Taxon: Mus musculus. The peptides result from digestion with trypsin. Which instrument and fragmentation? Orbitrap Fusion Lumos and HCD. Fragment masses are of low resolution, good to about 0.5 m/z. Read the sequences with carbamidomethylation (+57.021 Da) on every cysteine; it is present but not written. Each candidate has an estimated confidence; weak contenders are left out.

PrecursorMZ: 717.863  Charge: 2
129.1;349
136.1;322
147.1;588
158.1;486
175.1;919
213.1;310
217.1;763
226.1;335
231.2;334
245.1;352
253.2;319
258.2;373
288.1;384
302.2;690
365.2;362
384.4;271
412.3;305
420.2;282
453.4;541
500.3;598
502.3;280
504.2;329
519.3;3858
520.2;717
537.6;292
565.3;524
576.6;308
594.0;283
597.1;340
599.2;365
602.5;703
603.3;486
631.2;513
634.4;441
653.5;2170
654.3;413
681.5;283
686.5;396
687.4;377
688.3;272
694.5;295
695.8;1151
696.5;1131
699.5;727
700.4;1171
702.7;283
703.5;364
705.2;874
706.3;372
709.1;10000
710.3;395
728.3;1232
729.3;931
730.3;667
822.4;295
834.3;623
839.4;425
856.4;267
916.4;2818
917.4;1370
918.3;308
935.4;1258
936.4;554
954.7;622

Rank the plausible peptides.
- ETLRTEADSISGR	99%

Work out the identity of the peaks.
158.1: y1-NH3+, 175.1: y1+, 213.1: b2-H2O+, 231.2: b2+, 500.3: b4+, 519.3: y5+, 520.2: y5+ M+1, 634.4: y6+, 653.5: y12++, 705.2: y7+, 706.3: y7+ M+1, 709.1: p-H2O++, 834.3: y8+, 916.4: b8+, 935.4: y9+, 936.4: y9+ M+1

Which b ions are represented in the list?
b2, b4 and b8.

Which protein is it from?
Olfactomedin-like protein 3 (Olfml3, Q8BK62), residues 74 to 86.

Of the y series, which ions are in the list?
y1, y5, y6, y7, y8, y9 and y12.

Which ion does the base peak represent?
The ion p-H2O++ gives the peak at m/z 709.1; it corresponds to the whole peptide after loss of water.